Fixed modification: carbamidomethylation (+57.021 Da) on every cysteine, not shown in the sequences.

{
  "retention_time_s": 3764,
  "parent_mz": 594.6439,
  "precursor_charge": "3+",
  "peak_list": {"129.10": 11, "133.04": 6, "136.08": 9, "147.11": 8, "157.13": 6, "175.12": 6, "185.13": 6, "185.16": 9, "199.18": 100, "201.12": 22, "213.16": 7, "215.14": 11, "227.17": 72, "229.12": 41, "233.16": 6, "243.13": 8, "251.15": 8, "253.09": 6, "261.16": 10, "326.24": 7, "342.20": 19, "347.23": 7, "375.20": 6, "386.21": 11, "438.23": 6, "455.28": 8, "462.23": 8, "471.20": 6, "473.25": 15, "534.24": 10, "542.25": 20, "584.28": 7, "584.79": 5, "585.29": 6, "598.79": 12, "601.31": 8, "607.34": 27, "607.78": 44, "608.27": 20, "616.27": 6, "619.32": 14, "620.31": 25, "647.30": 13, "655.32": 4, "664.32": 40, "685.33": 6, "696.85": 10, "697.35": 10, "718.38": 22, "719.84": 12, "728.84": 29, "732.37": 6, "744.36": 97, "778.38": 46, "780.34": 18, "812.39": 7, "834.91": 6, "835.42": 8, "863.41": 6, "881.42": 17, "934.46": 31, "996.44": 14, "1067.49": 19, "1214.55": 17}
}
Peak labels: y1 (147.11) | y3 (261.16) | y5 (375.20) | y6 (462.23) | y8 (647.30) | y9 (744.36) | y10 (881.42) | y11 (996.44) | y12 (1067.49) | y12²⁺ (534.24) | y13 (1214.55) | y13²⁺ (607.78) | y14²⁺ (664.32) | y15²⁺ (728.84) | y16²⁺ (778.38) | y17²⁺ (834.91) | b2 (227.17) | b3 (326.24) | b4 (455.28) | y1-H2O (129.10) | y10-H2O (863.41) | y14-H2O²⁺ (655.32) | y15-H2O²⁺ (719.84) | a2 (199.18) | int. LV-CO (185.16) | int. VE-CO (201.12) | int. LV (213.16) | int. EI-CO (215.14) | int. VE (229.12) | int. EI (243.13) | int. DH (253.09) | int. LVE (342.20) | int. FADH (471.20)
Putative IDs: {"LLVEIFADHPGQSGGGGK": 0.99}
Formula: C79H124N22O25
Calculated mass: 1780.9108 Da
Mass error: -0.5 ppm
Share of listed intensity explained: 67%
Observed mass: 1780.910 Da
Order not shown by the fragments: G11-Q12

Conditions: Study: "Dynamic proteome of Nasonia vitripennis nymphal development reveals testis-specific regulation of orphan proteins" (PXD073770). The sample analysed here came from Nasonia vitripennis. Peptides were generated by digestion with trypsin. These spectra were measured on Q Exactive HF.